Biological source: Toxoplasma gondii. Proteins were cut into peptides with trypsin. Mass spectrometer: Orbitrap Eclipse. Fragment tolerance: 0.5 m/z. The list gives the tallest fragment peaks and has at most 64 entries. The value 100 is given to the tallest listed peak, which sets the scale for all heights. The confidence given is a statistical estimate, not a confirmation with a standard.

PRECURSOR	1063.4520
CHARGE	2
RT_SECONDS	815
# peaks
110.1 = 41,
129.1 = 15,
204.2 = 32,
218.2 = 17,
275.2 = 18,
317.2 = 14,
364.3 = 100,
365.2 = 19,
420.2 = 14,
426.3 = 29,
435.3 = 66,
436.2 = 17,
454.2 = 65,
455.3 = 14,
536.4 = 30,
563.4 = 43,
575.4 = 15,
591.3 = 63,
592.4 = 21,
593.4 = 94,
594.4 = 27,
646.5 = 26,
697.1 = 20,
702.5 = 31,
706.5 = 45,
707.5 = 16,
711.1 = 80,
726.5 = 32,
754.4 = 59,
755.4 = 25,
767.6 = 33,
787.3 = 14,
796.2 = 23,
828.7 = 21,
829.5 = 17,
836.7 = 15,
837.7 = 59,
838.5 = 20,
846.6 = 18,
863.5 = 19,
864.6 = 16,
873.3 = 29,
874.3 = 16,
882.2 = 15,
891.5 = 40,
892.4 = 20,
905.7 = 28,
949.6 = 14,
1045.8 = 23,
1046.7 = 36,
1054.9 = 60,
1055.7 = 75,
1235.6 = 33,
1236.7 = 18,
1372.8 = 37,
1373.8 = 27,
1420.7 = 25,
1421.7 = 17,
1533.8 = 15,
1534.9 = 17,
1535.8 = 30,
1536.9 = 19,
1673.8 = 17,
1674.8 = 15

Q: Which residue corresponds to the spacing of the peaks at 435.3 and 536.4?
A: The gap is 101.1, which matches threonine (T), residue mass 101.0.

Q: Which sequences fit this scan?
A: C[+57.0215]GVHHYHGDNNELGTAC[+57.0215]GK
Est. probability: 0.99

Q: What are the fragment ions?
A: 110.1 [immonium H], 129.1 [y1-H2O], 204.2 [y2], 218.2 [b2], 317.2 [b3], 364.3 [y3], 365.2 [y3 isotope], 426.3 [a4], 435.3 [y4], 454.2 [b4], 455.3 [b4 isotope], 536.4 [y5], 563.4 [a5], 575.4 [y6-H2O], 591.3 [b5], 592.4 [b5 isotope], 593.4 [y6], 594.4 [y6 isotope], 646.5 [b11²⁺], 706.5 [y7], 707.5 [y7 isotope], 711.1 [b12²⁺], 754.4 [b6], 755.4 [b6 isotope], 767.6 [b13²⁺], 796.2 [b14²⁺], 846.6 [b15²⁺], 863.5 [a7], 882.2 [b16²⁺], 891.5 [b7], 892.4 [b7 isotope], 905.7 [y16²⁺], 949.6 [y9], 1054.9 [prec-H2O²⁺], 1235.6 [y12], 1236.7 [y12 isotope], 1372.8 [y13], 1373.8 [y13 isotope], 1420.7 [b12], 1421.7 [b12 isotope], 1533.8 [b13], 1534.9 [b13 isotope], 1535.8 [y14], 1536.9 [y14 isotope], 1673.8 [b15-H2O]

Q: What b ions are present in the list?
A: b2, b3, b4, b5, b6, b7, b11, b12, b13, b14, b15 and b16.